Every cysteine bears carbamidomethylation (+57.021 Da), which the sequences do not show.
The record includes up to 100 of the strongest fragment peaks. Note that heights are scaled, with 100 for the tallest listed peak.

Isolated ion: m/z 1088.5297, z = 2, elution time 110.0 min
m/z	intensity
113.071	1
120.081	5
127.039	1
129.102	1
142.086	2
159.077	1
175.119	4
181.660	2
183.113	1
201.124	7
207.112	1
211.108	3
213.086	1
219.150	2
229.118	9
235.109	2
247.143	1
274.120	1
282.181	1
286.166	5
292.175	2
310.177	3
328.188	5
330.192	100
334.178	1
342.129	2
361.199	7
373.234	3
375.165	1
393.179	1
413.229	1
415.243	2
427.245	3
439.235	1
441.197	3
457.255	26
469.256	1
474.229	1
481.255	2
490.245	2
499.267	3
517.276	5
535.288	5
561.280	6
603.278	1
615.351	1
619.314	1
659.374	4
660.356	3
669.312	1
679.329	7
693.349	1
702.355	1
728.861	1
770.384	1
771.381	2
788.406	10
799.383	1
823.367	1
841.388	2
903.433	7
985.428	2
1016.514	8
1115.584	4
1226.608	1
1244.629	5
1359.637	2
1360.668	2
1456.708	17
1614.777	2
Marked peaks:
175.119 y1
361.199 y2
490.245 y3
561.280 y4
660.356 y5
788.406 y6
903.433 y7
1016.514 y8
1115.584 y9
1244.629 y10
1456.708 y12
728.861 y12(2+)
1614.777 y14
229.118 b2
328.188 b3
619.314 b6
771.381 y6-NH3
1226.608 y10-H2O
211.108 b2-H2O
310.177 b3-H2O
702.355 b7-H2O
201.124 a2
334.178 internal VFS
342.129 internal PDE
393.179 internal FSGT
441.197 internal PDEV
669.312 internal PDEVID
120.081 immonium F
Putative peptide: EVVFSGTPDEVIDQVAEWR
Posterior probability: 99%
Precursor mass error: -1.6 ppm | Bond coverage: 15 of 18 | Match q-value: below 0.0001 | Residues the ladder does not order: E1-V2, F4-S5, P8-D9

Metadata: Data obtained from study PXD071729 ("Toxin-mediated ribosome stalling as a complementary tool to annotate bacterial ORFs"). Sampled organism(s): Mycobacterium tuberculosis H37Rv. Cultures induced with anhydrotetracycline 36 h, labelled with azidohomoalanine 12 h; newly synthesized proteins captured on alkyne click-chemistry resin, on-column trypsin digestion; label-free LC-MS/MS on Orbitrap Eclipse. Proteolytic enzyme: trypsin. Spectrometer: Orbitrap Eclipse.